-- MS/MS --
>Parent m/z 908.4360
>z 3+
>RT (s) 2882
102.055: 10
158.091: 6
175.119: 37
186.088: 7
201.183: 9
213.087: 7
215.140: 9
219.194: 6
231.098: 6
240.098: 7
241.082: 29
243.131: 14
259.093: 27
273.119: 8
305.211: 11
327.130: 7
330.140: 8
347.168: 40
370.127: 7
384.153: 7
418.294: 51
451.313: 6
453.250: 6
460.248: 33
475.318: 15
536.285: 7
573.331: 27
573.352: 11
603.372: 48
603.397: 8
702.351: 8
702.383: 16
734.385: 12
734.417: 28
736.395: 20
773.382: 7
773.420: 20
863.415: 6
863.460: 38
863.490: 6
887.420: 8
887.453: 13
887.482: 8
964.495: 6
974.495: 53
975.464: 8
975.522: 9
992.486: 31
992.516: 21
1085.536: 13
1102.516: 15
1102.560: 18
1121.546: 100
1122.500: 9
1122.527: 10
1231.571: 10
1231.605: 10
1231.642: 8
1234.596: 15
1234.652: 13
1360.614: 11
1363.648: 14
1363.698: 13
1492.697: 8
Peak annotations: 102.055 -> imm. E | 158.091 -> y1-NH3 | 175.119 -> y1 | 186.088 -> GQ internal | 231.098 -> EE-CO internal | 241.082 -> EE-H2O internal | 259.093 -> EE internal | 273.119 -> y2-NH3 | 305.211 -> cleaved tag | 330.140 -> y3-NH3 | 347.168 -> y3 | 418.294 -> b1 | 460.248 -> y4 | 475.318 -> b2 | 573.331 -> y5 | 603.372 -> b3 | 702.383 -> y6 | 734.417 -> b4 | 773.420 -> y7 | 863.460 -> b5 | 887.453 -> y8 | 974.495 -> y9 | 975.464 -> b6-NH3 | 992.516 -> b6 | 1085.536 -> y10-NH3 | 1102.560 -> y10 | 1121.546 -> b7 | 1231.605 -> y11 | 1234.652 -> b8 | 1360.614 -> y12 | 1363.648 -> b9 | 1492.697 -> b10
What it could be:
#1 [+304.2054]-LGQMEEELEEEQSNAELLGDR, 99%
PTMs: an iTRAQ 8-plex tag on the N-terminus
Elemental formula: C105[13C]7H183N30[15N]O45S
Monoisotopic mass: 2722.2910 Da
Mass error: -1.8 ppm
Explained intensity: 71%
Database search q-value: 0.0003
Protein's organism: Felis catus
Precursor neutral mass: 2722.286 Da
Residues the ladder does not order: G19-D20

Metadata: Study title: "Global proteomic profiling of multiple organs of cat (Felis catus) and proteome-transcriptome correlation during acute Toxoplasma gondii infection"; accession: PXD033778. The specimen is from Felis catus. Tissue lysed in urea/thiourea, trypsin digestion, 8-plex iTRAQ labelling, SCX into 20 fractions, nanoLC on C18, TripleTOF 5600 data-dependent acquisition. The sample: time: 7 days post-infection. Cleavage enzyme: trypsin. Acquisition was done on TripleTOF 5600.